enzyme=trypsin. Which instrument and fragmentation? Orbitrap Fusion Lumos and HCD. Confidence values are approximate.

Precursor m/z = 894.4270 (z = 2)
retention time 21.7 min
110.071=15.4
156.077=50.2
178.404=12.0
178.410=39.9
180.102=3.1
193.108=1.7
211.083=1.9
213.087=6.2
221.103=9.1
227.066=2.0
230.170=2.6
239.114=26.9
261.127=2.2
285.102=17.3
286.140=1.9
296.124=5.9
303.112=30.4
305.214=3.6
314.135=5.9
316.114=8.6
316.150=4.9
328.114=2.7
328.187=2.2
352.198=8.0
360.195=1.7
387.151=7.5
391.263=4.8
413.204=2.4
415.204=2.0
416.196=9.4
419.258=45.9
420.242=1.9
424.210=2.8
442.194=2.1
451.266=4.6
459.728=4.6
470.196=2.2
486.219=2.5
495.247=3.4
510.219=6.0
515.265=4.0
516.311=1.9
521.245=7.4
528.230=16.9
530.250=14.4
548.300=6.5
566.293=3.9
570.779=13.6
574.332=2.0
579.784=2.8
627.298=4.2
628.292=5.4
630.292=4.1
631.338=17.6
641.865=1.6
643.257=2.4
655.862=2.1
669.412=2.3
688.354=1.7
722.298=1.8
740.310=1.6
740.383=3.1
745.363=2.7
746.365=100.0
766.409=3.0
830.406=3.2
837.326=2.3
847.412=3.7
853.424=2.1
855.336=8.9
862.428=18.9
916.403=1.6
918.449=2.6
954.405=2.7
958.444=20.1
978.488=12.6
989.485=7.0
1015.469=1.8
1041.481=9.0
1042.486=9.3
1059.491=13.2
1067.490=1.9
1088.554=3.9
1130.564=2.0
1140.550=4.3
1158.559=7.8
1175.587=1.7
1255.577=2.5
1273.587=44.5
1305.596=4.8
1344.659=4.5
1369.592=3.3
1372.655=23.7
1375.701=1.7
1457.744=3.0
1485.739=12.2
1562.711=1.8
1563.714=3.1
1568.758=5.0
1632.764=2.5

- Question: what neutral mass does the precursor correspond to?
  1786.839 Da, the result of (m/z minus 1.00728) times 2.

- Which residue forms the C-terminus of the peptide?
  H, histidine.

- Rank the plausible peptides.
  [+304.2071]-NPDDPDTVDVIM[+15.9949]H
Assignment confidence: 99%

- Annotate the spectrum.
  110.071 H immonium | 156.077 y1 | 213.087 internal PD | 239.114 y2-CH4SO | 261.127 internal IM[+15.9949] | 285.102 y2-H2O | 296.124 internal PDT-H2O | 303.112 y2 | 305.214 whole tag | 314.135 internal PDT | 316.150 internal DTV | 328.114 internal PDD | 328.187 internal DVI | 352.198 y3-CH4SO | 360.195 internal VIM[+15.9949] | 391.263 a1 | 413.204 internal PDTV | 416.196 y3 | 419.258 b1 | 451.266 y4-CH4SO | 515.265 y4 | 516.311 b2 | 528.230 internal PDTVD | 566.293 y5-CH4SO | 627.298 internal PDTVDV | 630.292 y5 | 631.338 b3 | 746.365 b4 | 766.409 y7-CH4SO | 830.406 y7 | 862.428 p-CH4SO²⁺ | 958.444 b6 | 978.488 y9-CH4SO | 1041.481 b7-H2O | 1042.486 y9 | 1059.491 b7 | 1130.564 a8 | 1140.550 b8-H2O | 1158.559 b8 | 1255.577 b9-H2O | 1273.587 b9 | 1305.596 y12-CH4SO | 1344.659 a10 | 1369.592 y12 | 1372.655 b10 | 1457.744 a11 | 1485.739 b11 | 1632.764 b12

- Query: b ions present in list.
  b1, b2, b3, b4, b6, b7, b8, b9, b10, b11 and b12.